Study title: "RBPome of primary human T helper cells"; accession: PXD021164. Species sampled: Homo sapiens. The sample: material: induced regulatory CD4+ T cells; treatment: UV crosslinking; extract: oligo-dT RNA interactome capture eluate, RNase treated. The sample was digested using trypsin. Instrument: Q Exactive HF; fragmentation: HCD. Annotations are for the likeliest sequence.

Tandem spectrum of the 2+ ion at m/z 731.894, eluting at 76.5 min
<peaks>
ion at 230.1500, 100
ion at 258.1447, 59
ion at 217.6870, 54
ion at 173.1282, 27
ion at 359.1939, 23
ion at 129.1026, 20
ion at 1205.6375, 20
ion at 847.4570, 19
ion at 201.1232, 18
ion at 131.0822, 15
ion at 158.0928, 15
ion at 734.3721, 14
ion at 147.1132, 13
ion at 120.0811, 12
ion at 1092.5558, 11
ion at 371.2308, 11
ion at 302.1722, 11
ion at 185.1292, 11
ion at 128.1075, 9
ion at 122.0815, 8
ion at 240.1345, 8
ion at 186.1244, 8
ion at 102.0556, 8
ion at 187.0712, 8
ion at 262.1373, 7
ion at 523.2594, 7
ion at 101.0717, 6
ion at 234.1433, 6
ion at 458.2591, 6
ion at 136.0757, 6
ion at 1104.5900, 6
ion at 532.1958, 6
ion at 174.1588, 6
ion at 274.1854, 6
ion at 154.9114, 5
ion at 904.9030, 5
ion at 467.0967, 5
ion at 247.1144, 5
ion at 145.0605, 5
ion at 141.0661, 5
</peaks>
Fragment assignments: imm E at 102.06, imm F at 120.08, y1-18 at 129.10, a1 at 131.08, y1 at 147.11, a2 at 230.15, b2-18 at 240.13, b2 at 258.14, y2 at 262.14, y3 at 359.19, b3 at 371.23, y4 at 458.26, y9 at 1092.56, b9 at 1104.59, y10 at 1205.64
Peptide call: [Carbamidomethyl]-TVITEEFKVPDK
How sure: toss-up
Neutral mass: 1461.773 Da